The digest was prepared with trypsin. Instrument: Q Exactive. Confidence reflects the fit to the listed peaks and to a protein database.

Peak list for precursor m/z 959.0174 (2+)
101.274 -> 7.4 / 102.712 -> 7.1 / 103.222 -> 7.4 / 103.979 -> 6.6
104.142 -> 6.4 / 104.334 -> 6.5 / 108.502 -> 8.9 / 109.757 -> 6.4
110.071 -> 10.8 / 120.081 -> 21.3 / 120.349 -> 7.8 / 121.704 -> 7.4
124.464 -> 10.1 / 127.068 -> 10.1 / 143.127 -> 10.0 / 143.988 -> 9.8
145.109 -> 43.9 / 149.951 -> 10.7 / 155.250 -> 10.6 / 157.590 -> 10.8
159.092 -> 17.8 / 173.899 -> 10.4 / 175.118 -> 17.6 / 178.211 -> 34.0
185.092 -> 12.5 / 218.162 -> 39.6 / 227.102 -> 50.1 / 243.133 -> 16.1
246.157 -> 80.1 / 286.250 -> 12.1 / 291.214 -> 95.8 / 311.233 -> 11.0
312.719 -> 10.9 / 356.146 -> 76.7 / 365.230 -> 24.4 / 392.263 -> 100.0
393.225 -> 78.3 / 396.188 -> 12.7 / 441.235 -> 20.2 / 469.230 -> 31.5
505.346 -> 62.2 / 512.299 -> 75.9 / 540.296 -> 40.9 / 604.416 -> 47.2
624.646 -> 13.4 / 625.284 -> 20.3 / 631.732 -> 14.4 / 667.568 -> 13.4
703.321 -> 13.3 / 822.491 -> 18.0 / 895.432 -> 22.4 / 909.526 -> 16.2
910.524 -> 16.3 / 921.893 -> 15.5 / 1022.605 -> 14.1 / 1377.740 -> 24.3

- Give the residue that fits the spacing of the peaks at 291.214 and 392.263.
  The gap comes to 101.049. The residue that fits is threonine (T), residue mass 101.048.

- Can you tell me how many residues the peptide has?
  Number of residues: 14.

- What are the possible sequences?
  * [iTRAQ4plex]-TFFPEEISSMVLTK[iTRAQ4plex] - 0.99

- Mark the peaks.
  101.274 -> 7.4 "unknown" / 102.712 -> 7.1 "unknown" / 103.222 -> 7.4 "unknown" / 103.979 -> 6.6 "unknown"
104.142 -> 6.4 "unknown" / 104.334 -> 6.5 "unknown" / 108.502 -> 8.9 "unknown" / 109.757 -> 6.4 "unknown"
110.071 -> 10.8 "unknown" / 120.081 -> 21.3 "imm F" / 120.349 -> 7.8 "unknown" / 121.704 -> 7.4 "unknown"
124.464 -> 10.1 "unknown" / 127.068 -> 10.1 "unknown" / 143.127 -> 10.0 "unknown" / 143.988 -> 9.8 "unknown"
145.109 -> 43.9 "intact tag" / 149.951 -> 10.7 "unknown" / 155.250 -> 10.6 "unknown" / 157.590 -> 10.8 "unknown"
159.092 -> 17.8 "unknown" / 173.899 -> 10.4 "unknown" / 175.118 -> 17.6 "unknown" / 178.211 -> 34.0 "unknown"
185.092 -> 12.5 "unknown" / 218.162 -> 39.6 "a_1" / 227.102 -> 50.1 "internal PE" / 243.133 -> 16.1 "internal EI"
246.157 -> 80.1 "b_1" / 286.250 -> 12.1 "unknown" / 291.214 -> 95.8 "y_1" / 311.233 -> 11.0 "unknown"
312.719 -> 10.9 "unknown" / 356.146 -> 76.7 "internal PEE" / 365.230 -> 24.4 "a_2" / 392.263 -> 100.0 "y_2"
393.225 -> 78.3 "b_2" / 396.188 -> 12.7 "unknown" / 441.235 -> 20.2 "unknown" / 469.230 -> 31.5 "internal PEEI"
505.346 -> 62.2 "y_3" / 512.299 -> 75.9 "a_3" / 540.296 -> 40.9 "b_3" / 604.416 -> 47.2 "y_4"
624.646 -> 13.4 "unknown" / 625.284 -> 20.3 "unknown" / 631.732 -> 14.4 "unknown" / 667.568 -> 13.4 "unknown"
703.321 -> 13.3 "unknown" / 822.491 -> 18.0 "y_6" / 895.432 -> 22.4 "b_6" / 909.526 -> 16.2 "y_7"
910.524 -> 16.3 "y_7 13C" / 921.893 -> 15.5 "unknown" / 1022.605 -> 14.1 "y_8" / 1377.740 -> 24.3 "y_11"

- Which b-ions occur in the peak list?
  b1, b2, b3 and b6.

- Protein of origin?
  Heat shock-related 70 kDa protein 2 (Hspa2, P17156), residues 114 to 127 (shared; other genes: 1).